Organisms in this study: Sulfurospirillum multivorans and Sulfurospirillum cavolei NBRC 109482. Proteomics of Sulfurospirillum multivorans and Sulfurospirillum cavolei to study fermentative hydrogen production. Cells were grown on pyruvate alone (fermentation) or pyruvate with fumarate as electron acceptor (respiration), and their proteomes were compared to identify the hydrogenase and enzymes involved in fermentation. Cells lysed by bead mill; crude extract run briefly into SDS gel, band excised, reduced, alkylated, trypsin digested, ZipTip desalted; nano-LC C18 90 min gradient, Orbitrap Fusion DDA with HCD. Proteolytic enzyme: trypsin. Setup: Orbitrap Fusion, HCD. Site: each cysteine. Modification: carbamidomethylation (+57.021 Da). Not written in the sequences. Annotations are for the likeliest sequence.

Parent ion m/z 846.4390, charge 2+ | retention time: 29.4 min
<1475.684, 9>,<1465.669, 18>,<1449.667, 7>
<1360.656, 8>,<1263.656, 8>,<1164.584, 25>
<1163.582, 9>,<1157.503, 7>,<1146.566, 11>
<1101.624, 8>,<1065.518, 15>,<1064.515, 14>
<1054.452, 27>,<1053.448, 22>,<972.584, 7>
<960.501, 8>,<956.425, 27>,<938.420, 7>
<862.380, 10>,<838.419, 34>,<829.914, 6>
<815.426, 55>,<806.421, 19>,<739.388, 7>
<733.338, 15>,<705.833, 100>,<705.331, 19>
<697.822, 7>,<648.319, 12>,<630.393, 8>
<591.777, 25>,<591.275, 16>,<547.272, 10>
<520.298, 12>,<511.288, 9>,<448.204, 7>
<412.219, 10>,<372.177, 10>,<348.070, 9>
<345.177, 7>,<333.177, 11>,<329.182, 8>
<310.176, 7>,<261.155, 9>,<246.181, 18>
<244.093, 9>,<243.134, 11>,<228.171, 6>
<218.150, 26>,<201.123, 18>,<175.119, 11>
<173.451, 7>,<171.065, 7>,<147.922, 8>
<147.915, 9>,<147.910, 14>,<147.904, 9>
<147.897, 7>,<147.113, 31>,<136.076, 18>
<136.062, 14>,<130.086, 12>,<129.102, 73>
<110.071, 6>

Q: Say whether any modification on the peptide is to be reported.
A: None to report.

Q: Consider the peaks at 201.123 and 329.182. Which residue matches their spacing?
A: That is a gap of 128.059, so it matches glutamine (Q) (residue mass 128.059).

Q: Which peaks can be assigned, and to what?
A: 129.102 (y1-H2O); 147.113 (y1); 705.331 (y6-NH3); 201.123 (b2); 246.181 (y2); 1065.518 (y9 M+1); 1064.515 (y9); 130.086 (y1-NH3); 520.298 (y4); 412.219 (b4-H2O); 1163.582 (y10); 511.288 (b5-H2O); 329.182 (b3); 228.171 (y2-H2O); 110.071 (immonium H)

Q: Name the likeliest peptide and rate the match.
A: {"LSQTVVNEVSDHHVK": "99%"}

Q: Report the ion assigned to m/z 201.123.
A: mz=201.123; ion=b2; description=the first 2 residues (LS), charge 1+

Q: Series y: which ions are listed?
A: y1, y2, y4, y9 and y10.